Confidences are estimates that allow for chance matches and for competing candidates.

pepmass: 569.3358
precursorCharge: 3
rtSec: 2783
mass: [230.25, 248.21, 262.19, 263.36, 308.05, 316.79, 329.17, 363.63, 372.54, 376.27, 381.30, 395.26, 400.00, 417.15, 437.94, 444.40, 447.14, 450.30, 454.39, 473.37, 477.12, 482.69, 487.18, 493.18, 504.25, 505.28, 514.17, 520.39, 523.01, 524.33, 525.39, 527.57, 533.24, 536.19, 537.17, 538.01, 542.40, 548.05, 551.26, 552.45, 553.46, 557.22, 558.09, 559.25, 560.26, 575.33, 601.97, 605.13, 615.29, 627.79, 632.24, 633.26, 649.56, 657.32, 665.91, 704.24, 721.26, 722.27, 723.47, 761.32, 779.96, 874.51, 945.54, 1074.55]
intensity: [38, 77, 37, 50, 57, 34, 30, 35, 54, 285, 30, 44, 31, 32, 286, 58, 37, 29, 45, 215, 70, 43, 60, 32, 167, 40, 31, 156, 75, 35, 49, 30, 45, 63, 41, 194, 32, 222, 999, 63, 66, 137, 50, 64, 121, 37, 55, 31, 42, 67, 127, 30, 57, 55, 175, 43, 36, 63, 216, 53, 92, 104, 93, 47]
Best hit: (+229.16)-FVVEK(+42.01)AEQQK(+229.16)
Assignment confidence: 0.99
Other possibilities: none in contention
Modifications: a TMT 6/10/11-plex tag on the N-terminus, acetylation on K5 and a TMT 6/10/11-plex tag on K10
Molecular formula: C72[13C]8H130N16[15N]2O22
Precursor mass error: +2.3 ppm
Bonds covered: 6 of 9
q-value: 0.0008
Protein: Prohibitin 1 (PHB1, P35232)
Protein positions: 198-207
Residues the ladder does not order: F1-V3, E4-K5
What each peak is:
| m/z | ion |
|---|---|
| 376.27 | y1 |
| 437.94 | b5++ |
| 473.37 | b6++ |
| 504.25 | y2 |
| 505.28 | y2 13C |
| 538.01 | b7++ |
| 557.22 | y7-H2O++ or b3-H2O |
| 575.33 | b3 |
| 601.97 | b8++ |
| 632.24 | y3 |
| 633.26 | y3 13C |
| 761.32 | y4 |
| 874.51 | b5 |
| 945.54 | b6 |
| 1074.55 | b7 |

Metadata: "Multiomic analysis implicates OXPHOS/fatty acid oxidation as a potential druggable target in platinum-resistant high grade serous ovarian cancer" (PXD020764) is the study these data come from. The sample was obtained from Homo sapiens. Experimental condition: material: cells; health: high grade serous ovarian cancer; extract: acetyl-lysine peptide enrichment (acetylome); multiplexed conditions: cell line pairs (platinum-sensitive and resistant), carboplatin 8 h, 24 h or vehicle, plus bridge channel. Enzyme used for proteolysis: trypsin. For these measurements the instrument was Orbitrap Fusion and fragmentation was done by CID. Fragment masses are of low resolution, good to about 0.5 m/z.